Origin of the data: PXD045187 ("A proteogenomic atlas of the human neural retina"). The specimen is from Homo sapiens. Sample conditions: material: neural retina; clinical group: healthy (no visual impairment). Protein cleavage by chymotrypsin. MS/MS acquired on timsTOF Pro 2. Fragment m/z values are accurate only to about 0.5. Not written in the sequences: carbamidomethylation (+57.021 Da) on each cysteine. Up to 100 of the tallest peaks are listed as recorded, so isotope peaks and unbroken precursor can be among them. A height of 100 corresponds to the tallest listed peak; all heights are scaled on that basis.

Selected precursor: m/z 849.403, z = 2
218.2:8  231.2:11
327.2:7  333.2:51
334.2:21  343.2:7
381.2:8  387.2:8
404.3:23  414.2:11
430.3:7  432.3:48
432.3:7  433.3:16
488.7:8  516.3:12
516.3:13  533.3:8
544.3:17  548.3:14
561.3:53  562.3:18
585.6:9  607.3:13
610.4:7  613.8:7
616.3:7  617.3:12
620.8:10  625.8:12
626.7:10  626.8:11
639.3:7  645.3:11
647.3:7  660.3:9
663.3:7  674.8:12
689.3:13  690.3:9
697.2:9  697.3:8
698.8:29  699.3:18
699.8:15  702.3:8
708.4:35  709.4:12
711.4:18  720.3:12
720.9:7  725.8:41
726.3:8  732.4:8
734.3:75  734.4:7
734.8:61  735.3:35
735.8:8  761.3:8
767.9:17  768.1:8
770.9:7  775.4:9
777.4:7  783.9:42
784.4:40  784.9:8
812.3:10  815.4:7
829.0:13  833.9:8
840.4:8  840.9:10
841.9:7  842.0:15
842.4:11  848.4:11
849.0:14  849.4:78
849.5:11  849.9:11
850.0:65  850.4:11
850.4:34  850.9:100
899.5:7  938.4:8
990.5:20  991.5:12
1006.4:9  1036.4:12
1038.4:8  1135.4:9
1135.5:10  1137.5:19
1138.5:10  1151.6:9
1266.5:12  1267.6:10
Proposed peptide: AFNVEFDDSQDKAVL
Probability: 0.99
Chemical formula: C75H112N18O27 | Cleavages seen: 9 of 14 | Protein match: Carbonic anhydrase 2 (CA2, P00918) | Observed mass: 1696.791 Da | Specificity: one end was not made by the enzyme | Order taken from the database: A1-N3, S9-D11
Fragment matches: 734.3 = b13^2+, 561.3 = b5, 333.2 = b3, 432.3 = b4, 783.9 = b14^2+, 708.4 = b6, 698.8 = b12^2+, 404.3 = a4, 990.5 = y9, 1137.5 = y10, 562.3 = b5 M+1, 544.3 = b5-NH3, 991.5 = y9 M+1, 1266.5 = y11, 709.4 = b6 M+1, 414.2 = b4-H2O, 231.2 = y2, 1135.5 = b10-H2O, 1267.6 = y11 M+1, 1138.5 = y10 M+1, 533.3 = a5, 938.4 = b8, 840.4 = precursor-H2O^2+, 430.3 = y4